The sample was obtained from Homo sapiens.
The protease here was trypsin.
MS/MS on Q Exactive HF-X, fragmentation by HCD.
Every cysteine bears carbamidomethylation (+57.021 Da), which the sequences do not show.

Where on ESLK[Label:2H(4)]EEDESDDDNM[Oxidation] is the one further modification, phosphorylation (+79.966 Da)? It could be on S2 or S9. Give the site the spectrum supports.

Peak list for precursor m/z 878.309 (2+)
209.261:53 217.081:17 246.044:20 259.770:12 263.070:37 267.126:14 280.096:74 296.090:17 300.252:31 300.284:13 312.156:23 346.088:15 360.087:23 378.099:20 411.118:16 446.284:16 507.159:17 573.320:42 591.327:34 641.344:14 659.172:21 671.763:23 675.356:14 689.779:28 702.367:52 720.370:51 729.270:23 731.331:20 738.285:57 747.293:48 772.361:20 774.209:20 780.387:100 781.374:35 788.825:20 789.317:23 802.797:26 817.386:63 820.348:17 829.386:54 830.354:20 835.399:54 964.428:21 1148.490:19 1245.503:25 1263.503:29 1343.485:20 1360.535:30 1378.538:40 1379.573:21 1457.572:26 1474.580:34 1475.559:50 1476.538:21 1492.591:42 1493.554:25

ESLK[Label:2H(4)]EEDES[Phospho]DDDNM[Oxidation], with S9 as the site. It is S9, and not S2, that fits b5 at 591.327, b6 at 720.370 and b7 at 835.399.

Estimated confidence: 99%
Marked peaks: b2 217.081 | y2-NH3 263.070 | y2 280.096 | b3-H2O 312.156 | DDD internal 346.088 | y3-NH3 378.099 | b5-H2O 573.320 | b5 591.327 | b12-H3PO4^2+ 689.779 | b6-H2O 702.367 | b6 720.370 | b7-H2O 817.386 | b7 835.399 | b8 964.428 | b10-H3PO4 1148.490 | b11-H3PO4 1263.503 | b11-H2O 1343.485 | b12-H3PO4 1378.538 | b13-H3PO4 1492.591